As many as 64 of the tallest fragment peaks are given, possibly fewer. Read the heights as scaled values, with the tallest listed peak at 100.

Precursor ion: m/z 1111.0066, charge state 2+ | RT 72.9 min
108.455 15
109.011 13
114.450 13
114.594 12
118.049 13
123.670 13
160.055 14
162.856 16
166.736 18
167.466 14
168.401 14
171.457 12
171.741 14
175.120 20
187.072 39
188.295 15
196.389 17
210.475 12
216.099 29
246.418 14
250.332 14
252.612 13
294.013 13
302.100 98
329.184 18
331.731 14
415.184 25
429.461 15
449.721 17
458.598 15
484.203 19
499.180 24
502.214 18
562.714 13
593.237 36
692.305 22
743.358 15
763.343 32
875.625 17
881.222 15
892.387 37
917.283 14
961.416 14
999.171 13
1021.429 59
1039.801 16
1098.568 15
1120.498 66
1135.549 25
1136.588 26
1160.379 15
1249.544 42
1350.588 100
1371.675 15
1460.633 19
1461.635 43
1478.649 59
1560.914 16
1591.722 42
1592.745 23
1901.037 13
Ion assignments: 175.120 y1 +R, 593.237 y4 +Q(+0.98)EC(+57.02), 692.305 y5 +V, 763.343 y6 +A, 892.387 y7 +E, 1021.429 y8 +E, 1120.498 y9 +V, 1249.544 y10 +E, 1350.588 y11 +T, 1478.649 y12 +Q, 1591.722 y13 +L, 187.072 b2 +DA, 302.100 b3 +D, 415.184 b4 +L, 502.214 b5 +S, 743.358 b7 +QL, 1460.633 y12-H2O, 1461.635 y12-NH3, 484.203 b5-H2O, 216.099 internal SQ, 329.184 internal LSQ
Best match: DADLSQLQTEVEEAVQ(+0.98)EC(+57.02)R [confident]
Calculated monoisotopic mass: 2219.9852 Da
Precursor error: +6.0 ppm
Explained intensity: 58%
Bond coverage: 15 of 18
Organism: Homo sapiens
Stretches of unproven order: D1-A2, Q16-C18

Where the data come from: The material is from Homo sapiens. Sample details: clinical group: histologically normal; time: adult; material: heart; extract: basic reversed-phase peptide fractionation; method: basic reversed-phase fractionation, LTQ Orbitrap Velos; fraction: 25. Fragmentation by HCD.